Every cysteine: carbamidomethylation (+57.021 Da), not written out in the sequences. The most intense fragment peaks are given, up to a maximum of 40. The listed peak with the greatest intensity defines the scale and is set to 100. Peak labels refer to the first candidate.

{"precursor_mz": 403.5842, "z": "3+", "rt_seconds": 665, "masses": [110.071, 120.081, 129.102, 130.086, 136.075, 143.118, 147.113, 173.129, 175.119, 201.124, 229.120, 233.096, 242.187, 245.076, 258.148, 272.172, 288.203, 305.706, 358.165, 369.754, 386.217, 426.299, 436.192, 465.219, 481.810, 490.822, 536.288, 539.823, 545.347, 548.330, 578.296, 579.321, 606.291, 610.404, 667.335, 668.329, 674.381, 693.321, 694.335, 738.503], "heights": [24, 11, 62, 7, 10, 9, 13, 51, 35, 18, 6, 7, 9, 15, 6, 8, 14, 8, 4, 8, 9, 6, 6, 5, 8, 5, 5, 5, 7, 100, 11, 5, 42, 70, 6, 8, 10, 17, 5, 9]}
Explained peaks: {"175.119": "y1", "201.124": "a2", "229.120": "b2", "242.187": "LK internal", "245.076": "N[+0.9840]E internal", "272.172": "y2", "305.706": "y5++", "358.165": "b3", "369.754": "y6++", "426.299": "y7++", "481.810": "y8-H2O++", "490.822": "y8++", "539.823": "y9-NH3++", "548.330": "y9++", "610.404": "y5", "738.503": "y6"}
Leading candidate: IN[+0.9840]ELKPLKPR (0.99)
Chemical formula: C55H97N15O15
Precursor mass error: +1.6 ppm
Cleavages seen: 7 of 9
Observed mass: 1207.731 Da
Order not shown by the fragments: P6-K8

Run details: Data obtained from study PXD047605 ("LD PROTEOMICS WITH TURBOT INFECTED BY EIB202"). The sample originates from Scophthalmus maximus. Recorded for this sample: material: liver lipid droplets; time: 48 hours post-injection; treatment: PBS injection (control). Digestion of the proteins employed trypsin. Spectra were recorded on Q Exactive HF using HCD fragmentation.